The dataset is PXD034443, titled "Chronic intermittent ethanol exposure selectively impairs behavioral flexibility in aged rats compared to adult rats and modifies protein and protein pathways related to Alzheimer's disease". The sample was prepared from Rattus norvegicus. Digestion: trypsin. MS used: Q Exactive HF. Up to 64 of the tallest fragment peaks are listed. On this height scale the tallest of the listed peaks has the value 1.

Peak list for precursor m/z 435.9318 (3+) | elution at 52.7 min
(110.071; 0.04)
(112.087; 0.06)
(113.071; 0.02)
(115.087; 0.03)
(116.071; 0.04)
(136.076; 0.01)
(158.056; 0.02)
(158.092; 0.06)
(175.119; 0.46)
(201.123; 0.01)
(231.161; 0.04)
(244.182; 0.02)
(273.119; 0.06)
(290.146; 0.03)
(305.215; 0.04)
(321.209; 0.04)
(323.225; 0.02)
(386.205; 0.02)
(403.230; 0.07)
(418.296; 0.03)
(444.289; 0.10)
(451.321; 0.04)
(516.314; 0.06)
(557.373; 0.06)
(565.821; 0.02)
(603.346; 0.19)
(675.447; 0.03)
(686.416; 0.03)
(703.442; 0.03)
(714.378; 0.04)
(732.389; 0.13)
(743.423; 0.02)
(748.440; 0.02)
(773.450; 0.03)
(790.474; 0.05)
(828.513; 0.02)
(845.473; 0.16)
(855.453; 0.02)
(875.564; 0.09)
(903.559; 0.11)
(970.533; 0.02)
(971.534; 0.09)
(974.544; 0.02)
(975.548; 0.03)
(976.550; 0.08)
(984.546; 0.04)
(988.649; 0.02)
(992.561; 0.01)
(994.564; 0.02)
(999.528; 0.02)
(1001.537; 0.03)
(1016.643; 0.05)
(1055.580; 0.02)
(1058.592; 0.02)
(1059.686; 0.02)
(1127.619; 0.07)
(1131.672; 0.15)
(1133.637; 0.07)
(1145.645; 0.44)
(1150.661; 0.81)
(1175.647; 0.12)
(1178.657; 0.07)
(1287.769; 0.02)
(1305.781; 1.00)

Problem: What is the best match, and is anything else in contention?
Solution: {"[TMTpro]-RIESLIDR": "confident, 99%"}

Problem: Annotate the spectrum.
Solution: 112.087 [imm R-NH3], 158.092 [y(1)-NH3+], 175.119 [y(1)+], 231.161 [b(1)++], 273.119 [y(2)-NH3+], 290.146 [y(2)+], 305.215 [whole tag], 386.205 [y(3)-NH3+], 403.230 [y(3)+], 516.314 [y(4)+], 557.373 [b(2)-NH3+], 603.346 [y(5)+], 675.447 [a(3)+], 686.416 [b(3)-NH3+], 703.442 [b(3)+], 714.378 [y(6)-H2O+], 732.389 [y(6)+], 773.450 [b(4)-NH3+], 790.474 [b(4)+], 845.473 [y(7)+], 875.564 [a(5)+], 903.559 [b(5)+], 988.649 [a(6)+], 1016.643 [b(6)+], 1131.672 [b(7)+], 1305.781 [prec+]